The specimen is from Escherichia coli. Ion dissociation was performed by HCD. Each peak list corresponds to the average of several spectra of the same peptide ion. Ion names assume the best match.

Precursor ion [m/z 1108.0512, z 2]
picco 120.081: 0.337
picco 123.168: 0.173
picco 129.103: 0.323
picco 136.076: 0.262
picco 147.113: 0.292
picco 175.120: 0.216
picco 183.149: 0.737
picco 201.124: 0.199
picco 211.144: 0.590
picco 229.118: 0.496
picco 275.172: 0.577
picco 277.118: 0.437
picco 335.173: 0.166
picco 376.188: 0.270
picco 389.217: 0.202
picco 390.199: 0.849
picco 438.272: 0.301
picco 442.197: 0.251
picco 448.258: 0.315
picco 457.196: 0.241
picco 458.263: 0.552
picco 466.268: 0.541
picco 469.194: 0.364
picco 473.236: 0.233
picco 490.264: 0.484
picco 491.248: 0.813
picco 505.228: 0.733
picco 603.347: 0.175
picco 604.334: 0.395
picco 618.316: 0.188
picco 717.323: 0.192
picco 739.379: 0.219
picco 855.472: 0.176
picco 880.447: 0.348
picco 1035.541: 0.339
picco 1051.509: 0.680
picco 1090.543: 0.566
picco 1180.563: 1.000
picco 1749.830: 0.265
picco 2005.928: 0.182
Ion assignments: 147.113 (y1); 739.379 (y6); 1180.563 (y10); 1749.830 (y15); 1051.509 (y19++); 211.144 (b2); 466.268 (b5); 1035.541 (b10); 129.103 (y1-H2O); 448.258 (b5-H2O); 183.149 (a2); 438.272 (a5); 442.197 (PQTD internal); 457.196 (PTEE internal); 717.323 (PQTDFQ internal); 120.081 (F immonium)
Call: LPPSAPTEEIPQTDFQSVMK [strong]
Chemical formula: C98H155N23O33S; Share of listed intensity explained: 42%; Taxon: Escherichia coli